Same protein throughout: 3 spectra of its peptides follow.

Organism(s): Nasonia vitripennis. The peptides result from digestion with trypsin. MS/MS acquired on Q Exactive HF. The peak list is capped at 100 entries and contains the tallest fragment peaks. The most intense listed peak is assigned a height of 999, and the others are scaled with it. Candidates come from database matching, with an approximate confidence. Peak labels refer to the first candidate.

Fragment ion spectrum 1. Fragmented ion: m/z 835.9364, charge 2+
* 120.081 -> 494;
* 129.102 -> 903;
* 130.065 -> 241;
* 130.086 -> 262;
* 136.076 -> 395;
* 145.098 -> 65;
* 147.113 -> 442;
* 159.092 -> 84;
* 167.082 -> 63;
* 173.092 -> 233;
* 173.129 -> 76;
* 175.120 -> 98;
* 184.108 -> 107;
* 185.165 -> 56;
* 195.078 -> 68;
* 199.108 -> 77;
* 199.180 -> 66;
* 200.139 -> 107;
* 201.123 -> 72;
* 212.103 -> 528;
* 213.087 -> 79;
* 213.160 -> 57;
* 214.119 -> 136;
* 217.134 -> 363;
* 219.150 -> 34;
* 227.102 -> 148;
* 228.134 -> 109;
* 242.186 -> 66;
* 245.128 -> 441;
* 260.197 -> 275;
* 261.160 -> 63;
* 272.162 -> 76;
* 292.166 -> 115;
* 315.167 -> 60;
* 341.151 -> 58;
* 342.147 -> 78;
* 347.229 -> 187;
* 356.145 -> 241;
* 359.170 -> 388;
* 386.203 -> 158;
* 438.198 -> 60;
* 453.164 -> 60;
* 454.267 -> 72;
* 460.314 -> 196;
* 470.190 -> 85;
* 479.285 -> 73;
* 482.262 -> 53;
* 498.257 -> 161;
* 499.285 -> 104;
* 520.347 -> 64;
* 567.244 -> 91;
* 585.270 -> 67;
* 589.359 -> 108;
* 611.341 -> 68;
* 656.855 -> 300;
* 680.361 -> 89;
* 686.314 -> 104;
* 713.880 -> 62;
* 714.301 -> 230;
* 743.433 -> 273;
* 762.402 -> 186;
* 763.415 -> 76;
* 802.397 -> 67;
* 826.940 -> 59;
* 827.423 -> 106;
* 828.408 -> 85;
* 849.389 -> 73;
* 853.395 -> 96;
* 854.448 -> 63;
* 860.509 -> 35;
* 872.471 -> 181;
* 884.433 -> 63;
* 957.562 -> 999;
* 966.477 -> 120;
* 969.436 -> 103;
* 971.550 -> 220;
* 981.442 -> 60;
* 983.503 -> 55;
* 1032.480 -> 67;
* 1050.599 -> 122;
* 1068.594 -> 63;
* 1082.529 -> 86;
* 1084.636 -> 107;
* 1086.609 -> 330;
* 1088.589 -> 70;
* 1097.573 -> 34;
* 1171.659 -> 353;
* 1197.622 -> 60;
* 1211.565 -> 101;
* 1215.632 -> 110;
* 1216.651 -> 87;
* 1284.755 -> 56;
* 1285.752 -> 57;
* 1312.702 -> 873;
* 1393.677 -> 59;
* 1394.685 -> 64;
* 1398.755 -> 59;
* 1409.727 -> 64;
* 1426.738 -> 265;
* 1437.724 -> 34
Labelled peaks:
147.11	y1+
260.20	y2+
347.23	y3+
460.31	y4+
589.36	y5+
860.51	y8+
957.56	y9+
479.29	y9++
1086.61	y10+
1215.63	y11+
1312.70	y12+
656.86	y12++
1426.74	y13+
713.88	y13++
762.40	y14++
245.13	b2+
359.17	b3+
585.27	b5+
714.30	b6+
969.44	b9+
1082.53	b10+
1211.57	b11+
129.10	y1-H2O+
130.09	y1-NH3+
242.19	y2-H2O+
1068.59	y10-H2O+
1197.62	y11-H2O+
1409.73	y13-NH3+
342.15	b3-NH3+
1393.68	b13-H2O+
217.13	a2+
686.31	a6+
826.94	p-H2O++
827.42	p-NH3++
173.13	internal-LS-CO
184.11	internal-PN-CO
199.11	internal-PE-CO
201.12	internal-LS
212.10	internal-PN
227.10	internal-PE
272.16	internal-SAL
356.15	internal-PEE
438.20	internal-PNPE
470.19	internal-NPEE
498.26	internal-PSALE
567.24	internal-PNPEE
611.34	internal-PSALEL
120.08	imm F
1394.69	b13-H2O+ 13C
Proposed peptide: FPNPEEPSALELSIK
Estimated probability: 99%
Not ruled out: none

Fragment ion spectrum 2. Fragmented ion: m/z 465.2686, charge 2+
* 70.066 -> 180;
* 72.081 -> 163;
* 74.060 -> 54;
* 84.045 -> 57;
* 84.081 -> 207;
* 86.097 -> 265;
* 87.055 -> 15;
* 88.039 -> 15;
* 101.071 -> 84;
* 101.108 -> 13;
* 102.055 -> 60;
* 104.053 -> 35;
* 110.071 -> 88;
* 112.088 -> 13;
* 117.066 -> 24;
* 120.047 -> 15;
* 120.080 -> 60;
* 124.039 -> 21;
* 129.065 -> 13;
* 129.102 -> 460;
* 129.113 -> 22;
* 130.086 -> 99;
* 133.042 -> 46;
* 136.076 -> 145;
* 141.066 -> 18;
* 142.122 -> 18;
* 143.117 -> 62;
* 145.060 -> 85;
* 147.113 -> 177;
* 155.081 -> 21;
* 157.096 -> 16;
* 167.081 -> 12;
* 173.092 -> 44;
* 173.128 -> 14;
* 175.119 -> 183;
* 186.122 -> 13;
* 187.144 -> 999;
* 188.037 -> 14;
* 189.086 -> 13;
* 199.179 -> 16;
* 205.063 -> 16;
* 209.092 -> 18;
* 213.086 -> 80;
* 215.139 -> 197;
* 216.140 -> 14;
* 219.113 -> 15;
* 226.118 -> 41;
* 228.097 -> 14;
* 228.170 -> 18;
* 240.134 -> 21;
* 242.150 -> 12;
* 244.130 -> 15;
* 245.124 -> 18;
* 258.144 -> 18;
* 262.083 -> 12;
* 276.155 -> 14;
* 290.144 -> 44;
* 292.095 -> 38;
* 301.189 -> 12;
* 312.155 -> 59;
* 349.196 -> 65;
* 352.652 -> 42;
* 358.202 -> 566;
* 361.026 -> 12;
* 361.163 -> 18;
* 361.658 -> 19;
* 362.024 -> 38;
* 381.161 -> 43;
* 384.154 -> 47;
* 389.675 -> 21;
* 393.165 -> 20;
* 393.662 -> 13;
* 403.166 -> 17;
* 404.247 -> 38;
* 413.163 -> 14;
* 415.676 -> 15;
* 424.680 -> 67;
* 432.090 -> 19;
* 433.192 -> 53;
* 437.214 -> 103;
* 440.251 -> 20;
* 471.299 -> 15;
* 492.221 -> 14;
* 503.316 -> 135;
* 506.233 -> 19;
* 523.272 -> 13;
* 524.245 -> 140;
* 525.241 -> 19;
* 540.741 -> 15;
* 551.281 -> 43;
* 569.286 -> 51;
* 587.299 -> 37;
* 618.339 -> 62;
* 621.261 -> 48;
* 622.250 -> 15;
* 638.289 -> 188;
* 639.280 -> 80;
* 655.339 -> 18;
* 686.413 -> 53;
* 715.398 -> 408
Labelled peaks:
147.11	y1+
276.16	y2+
404.25	y3+
503.32	y4+
618.34	y5+
715.40	y6+
358.20	y6++
215.14	b2+
129.10	y1-H2O+
130.09	y1-NH3+
258.14	y2-H2O+
349.20	y6-H2O++
74.06	a1+
187.14	a2+
213.09	internal-PD
228.17	internal-VK
312.16	internal-PDV
440.25	internal-PDVK
70.07	imm P
72.08	imm V
84.05	imm E-H2O
84.08	imm K-NH3
86.10	imm L/I
88.04	imm D
101.11	imm K
102.06	imm E
216.14	b2+ 13C
Proposed peptide: TIPDVKEK
Estimated probability: 99%
Not ruled out: none
Looks chimeric with: SGM[Oxidation]NSFDR (2+), giving b2+ 145.06, y1+ 175.12, y2+ 290.14, b3+ 292.10, y3+ 437.21, y4+ 524.25, y5+ 638.29

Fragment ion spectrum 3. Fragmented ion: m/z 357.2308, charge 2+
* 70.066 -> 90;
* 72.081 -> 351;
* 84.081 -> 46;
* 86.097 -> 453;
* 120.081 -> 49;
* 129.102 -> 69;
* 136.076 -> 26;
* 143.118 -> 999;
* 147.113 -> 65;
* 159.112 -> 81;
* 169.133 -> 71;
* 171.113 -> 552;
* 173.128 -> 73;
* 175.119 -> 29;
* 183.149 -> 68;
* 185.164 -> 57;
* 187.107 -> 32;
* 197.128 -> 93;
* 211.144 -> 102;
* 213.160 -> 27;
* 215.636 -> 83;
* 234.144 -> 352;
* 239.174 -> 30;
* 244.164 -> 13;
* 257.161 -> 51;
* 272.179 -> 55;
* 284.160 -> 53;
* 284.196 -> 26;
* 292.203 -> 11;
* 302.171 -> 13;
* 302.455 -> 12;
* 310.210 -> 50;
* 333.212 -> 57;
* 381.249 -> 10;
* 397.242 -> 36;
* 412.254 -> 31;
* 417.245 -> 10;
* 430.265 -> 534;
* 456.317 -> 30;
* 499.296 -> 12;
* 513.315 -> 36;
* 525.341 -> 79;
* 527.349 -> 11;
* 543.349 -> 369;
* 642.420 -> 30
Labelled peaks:
147.11	y1+
234.14	y2+
333.21	y3+
430.27	y4+
215.64	y4++
543.35	y5+
272.18	y5++
642.42	y6+
171.11	b2+
284.20	b3+
381.25	b4+
129.10	y1-H2O+
412.25	y4-H2O+
525.34	y5-H2O+
143.12	a2+
159.11	internal-VS-CO
169.13	internal-PV-CO
183.15	internal-LP-CO
185.16	internal-VL-CO
187.11	internal-VS
197.13	internal-PV
211.14	internal-LP
213.16	internal-VL
284.16	internal-PVS
310.21	internal-VLP
397.24	internal-LPVS
70.07	imm P
72.08	imm V
84.08	imm K-NH3
86.10	imm L/I
Proposed peptide: AVLPVSK
Estimated probability: 99%
Not ruled out: none

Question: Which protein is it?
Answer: Phosphoglucomutase-2 (100117450, A0A7M7LLI5).

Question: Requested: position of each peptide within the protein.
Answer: TIPDVKEK (90-97), FPNPEEPSALELSIK (285-299), AVLPVSK (527-533).

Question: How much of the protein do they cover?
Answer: Coverage = 30/605 residues = 5%.